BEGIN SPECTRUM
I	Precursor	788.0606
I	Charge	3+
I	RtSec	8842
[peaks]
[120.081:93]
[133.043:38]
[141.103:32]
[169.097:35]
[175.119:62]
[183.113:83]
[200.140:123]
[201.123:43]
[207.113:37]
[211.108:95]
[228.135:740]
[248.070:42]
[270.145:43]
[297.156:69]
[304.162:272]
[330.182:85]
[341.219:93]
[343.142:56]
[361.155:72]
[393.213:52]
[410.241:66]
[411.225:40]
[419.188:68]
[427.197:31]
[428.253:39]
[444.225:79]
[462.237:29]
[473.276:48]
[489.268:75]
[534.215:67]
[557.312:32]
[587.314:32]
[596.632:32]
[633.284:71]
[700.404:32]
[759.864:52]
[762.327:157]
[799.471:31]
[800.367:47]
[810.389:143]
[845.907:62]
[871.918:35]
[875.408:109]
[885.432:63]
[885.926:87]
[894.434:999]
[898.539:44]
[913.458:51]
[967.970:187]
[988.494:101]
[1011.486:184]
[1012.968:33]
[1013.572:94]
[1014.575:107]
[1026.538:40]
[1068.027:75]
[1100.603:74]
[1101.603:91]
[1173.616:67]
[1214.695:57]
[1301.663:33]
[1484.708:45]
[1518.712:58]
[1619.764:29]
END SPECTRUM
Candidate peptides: {"LNISFPATGC(cam)QK(cam)LIEVDDER": 0.90}
Chemical formula: C101H164N28O35S; Calculated mass: 2361.1635 Da; Order taken from the database: L1-N2, G9-C10
Interpreted peaks: {"y1": 175.119, "y2": 304.162, "y3": 419.188, "y4": 534.215, "y5": 633.284, "y6": 762.327, "y7": 875.408, "y8": 988.494, "y9": 1173.616, "y9^2": 587.314, "y10": 1301.663, "y12": 1518.712, "y12^2": 759.864, "y13": 1619.764, "y13^2": 810.389, "y14^2": 845.907, "y15^2": 894.434, "y16^2": 967.970, "y17^2": 1011.486, "y18^2": 1068.027, "b2": 228.135, "b3": 341.219, "b4": 428.253, "y15-H2O^2": 885.432, "y15-NH3^2": 885.926, "b2-NH3": 211.108, "b4-H2O": 410.241, "b4-NH3": 411.225, "b5-H2O": 557.312, "a2": 200.140, "internal PA-CO": 141.103, "internal PA": 169.097, "internal IS-H2O": 183.113, "internal IS": 201.123, "internal PAT": 270.145, "internal NISF": 462.237, "immonium F": 120.081, "immonium C(cam)": 133.043}

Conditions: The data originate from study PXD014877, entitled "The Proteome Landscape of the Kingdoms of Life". Enzyme: trypsin. Fragmentation by HCD; spectra measured on Q Exactive.